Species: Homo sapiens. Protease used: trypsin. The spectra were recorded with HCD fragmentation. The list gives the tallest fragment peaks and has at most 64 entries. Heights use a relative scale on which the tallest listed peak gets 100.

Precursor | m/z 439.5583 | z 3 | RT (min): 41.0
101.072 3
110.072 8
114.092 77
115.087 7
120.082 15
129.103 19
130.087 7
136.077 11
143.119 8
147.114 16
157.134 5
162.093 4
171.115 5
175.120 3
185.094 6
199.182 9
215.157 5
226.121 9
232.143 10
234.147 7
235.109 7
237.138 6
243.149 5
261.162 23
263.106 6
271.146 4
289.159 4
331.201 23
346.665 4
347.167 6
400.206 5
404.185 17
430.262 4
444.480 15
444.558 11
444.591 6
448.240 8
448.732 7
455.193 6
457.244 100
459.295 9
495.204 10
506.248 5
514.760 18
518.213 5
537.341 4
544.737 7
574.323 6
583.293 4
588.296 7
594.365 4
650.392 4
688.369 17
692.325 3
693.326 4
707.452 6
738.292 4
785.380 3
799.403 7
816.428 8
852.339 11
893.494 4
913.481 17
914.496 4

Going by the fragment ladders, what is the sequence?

At charge 3+, a precursor m/z of 439.5583 gives a neutral mass of 1315.653 Da.

y ions: C-terminus first, starting mass water plus a proton (19.018):
y1 147.114: +128.096 = K
y2 234.147: +87.033 = S
y3 331.201: +97.054 = P
y4 459.295: +128.094 = K
y5 574.323: +115.028 = D
y6 688.369: +114.046 = N
y7 816.428: +128.059 = Q
y8 913.481: +97.053 = P
Subtracting the last y ion from MH+: 403.18 = a stretch of undetermined residues

b series from the N-terminal end, starting value H+ (1.007):
b? 289.159: +288.152 = a stretch of undetermined residues
b? 404.185: +115.026 = D

Sequence with mass gaps: {288.152}DPQNDKPSK.

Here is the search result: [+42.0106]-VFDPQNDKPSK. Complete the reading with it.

288.152: [+42.0106]-VF, 288.147 by calculation
The peptide's calculated mass is 1315.641 Da.

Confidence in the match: confident
Identified fragments: immonium Q at 101.07, a1 at 114.09, immonium F at 120.08, y1-H2O at 129.10, y1-NH3 at 130.09, y1 at 147.11, internal PS at 185.09, internal PQ at 226.12, y2 at 234.15, internal FD-CO at 235.11, a2 at 261.16, internal FD at 263.11, b2-H2O at 271.15, b2 at 289.16, y3 at 331.20, y7-NH3 2+ at 400.21, b3 at 404.19, y8-H2O 2+ at 448.24, y8-NH3 2+ at 448.73, internal DPQN at 455.19, y8 2+ at 457.24, y4 at 459.30, y9-NH3 2+ at 506.25, y9 2+ at 514.76, y5 at 574.32, y10 2+ at 588.30, y6 at 688.37, y7-NH3 at 799.40, y7 at 816.43, y8 at 913.48